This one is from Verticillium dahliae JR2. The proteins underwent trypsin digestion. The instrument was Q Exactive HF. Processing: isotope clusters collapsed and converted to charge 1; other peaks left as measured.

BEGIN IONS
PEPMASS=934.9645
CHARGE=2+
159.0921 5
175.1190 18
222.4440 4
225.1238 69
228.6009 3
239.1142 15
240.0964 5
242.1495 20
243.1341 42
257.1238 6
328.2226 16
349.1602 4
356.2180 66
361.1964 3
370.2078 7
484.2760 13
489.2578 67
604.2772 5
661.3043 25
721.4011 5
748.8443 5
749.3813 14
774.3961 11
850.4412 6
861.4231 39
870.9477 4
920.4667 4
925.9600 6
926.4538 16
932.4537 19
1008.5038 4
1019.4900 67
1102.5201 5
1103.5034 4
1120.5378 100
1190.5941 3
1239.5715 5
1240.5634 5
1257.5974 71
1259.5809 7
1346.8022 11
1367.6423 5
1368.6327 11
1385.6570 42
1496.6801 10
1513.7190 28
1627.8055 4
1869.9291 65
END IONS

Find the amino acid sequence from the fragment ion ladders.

The precursor has m/z 934.9645 and charge 2+, which gives a neutral mass of 1867.914 Da.

y ions, from the C-terminus, starting at water plus a proton (19.018):
y1 175.1190: +156.1012 = R
y2 361.1964: +186.0774 = W
y3 489.2578: +128.0614 = Q
y5 661.3043: +172.0465 = a gap consistent with D + G
y6 774.3961: +113.0918 = L/I
y7 861.4231: +87.0270 = S
y8 932.4537: +71.0306 = A
y9 1019.4900: +87.0363 = S
y10 1120.5378: +101.0478 = T
y11 1257.5974: +137.0596 = H
y12 1385.6570: +128.0596 = Q
y13 1513.7190: +128.0620 = Q
Gap from the last y ion to MH+: 355.20 = an open gap

b series, read from the N-terminus, starting from a proton (1.007):
b2 243.1341: +242.1268 = a gap consistent with E + L/I, or K + N
b3 356.2180: +113.0839 = L/I
b4 484.2760: +128.0580 = Q
b(n) 850.4412: +366.1652 = an open gap
b(n) 1008.5038: +158.0626 = a gap consistent with A + S, or G + T

From these steps alone: [242.1268]LQQHTSASL[172.0465]QWR. L stands for leucine or isoleucine, which have the same mass.

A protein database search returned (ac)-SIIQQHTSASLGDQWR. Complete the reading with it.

Gap 242.1268 -> (ac)-SI (242.127)
Gap 172.0465 -> GD (172.048)
Peptide mass: 1867.918 Da (calculated).

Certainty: 0.99
Interpreted peaks:
y(10)	1120.5378
y(11)	1257.5974
b(2)-18	225.1238
y(3)	489.2578
y(9)	1019.4900
b(3)	356.2180
b(2)	243.1341
y(12)	1385.6570
y(7)	861.4231
y(13)	1513.7190
y(5)	661.3043
internal IQ	242.1495
y(8)	932.4537
y(1)	175.1190
a(3)	328.2226
p-17^2+	926.4538
internal HT	239.1142
b(4)	484.2760
y(6)	774.3961
y(12)-17	1368.6327
y(13)-17	1496.6801
internal IQQ	370.2078
b(7)	850.4412
internal QQ	257.1238
p-18^2+	925.9600
y(11)-17	1240.5634
y(13)-17^2+	748.8443
W immonium	159.0921
y(10)-18	1102.5201
y(12)-18	1367.6423
y(10)-17	1103.5034
b(9)	1008.5038
y(2)	361.1964